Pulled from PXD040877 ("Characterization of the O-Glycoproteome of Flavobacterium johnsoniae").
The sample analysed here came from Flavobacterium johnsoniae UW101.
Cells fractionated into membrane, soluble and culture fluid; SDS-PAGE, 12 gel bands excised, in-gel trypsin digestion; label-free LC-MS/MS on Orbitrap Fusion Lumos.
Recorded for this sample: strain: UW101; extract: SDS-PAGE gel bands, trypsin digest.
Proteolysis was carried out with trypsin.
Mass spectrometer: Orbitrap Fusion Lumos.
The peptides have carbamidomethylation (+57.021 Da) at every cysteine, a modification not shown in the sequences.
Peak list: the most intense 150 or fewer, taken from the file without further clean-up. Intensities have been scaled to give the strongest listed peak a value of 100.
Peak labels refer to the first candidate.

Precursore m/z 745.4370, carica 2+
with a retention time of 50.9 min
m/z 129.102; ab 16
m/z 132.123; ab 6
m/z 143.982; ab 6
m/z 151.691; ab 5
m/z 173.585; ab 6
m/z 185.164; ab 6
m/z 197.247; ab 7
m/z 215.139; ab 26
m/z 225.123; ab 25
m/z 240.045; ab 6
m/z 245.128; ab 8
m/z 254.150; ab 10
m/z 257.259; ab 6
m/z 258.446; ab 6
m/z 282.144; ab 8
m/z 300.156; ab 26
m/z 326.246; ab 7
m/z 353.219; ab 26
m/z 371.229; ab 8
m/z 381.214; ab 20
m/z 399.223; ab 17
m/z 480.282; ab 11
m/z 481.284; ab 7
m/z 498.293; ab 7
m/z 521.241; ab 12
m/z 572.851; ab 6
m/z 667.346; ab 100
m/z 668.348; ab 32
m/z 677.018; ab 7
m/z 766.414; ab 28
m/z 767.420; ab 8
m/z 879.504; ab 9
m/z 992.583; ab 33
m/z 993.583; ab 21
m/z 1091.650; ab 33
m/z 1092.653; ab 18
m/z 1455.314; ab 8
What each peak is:
- 129.102: y1-H2O+
- 215.139: a2+
- 225.123: b2-H2O+
- 245.128: PF internal
- 282.144: b3-H2O+
- 300.156: b3+
- 326.246: VII internal
- 371.229: a4+
- 381.214: b4-H2O+
- 399.223: b4+
- 480.282: b5-H2O+
- 481.284: b5-H2O+ M+1
- 498.293: b5+
- 521.241: PFFE internal
- 667.346: y5+
- 668.348: y5+ M+1
- 766.414: y6+
- 767.420: y6+ M+1
- 879.504: y7+
- 992.583: y8+
- 993.583: y8+ M+1
- 1091.650: y9+
- 1092.653: y9+ M+1
Candidates, best first:
1. ELGVVIIVPFFEK, probability 99%
Backbone bonds with an ion: 6 of 12; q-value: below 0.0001; Protein's organism: Flavobacterium johnsoniae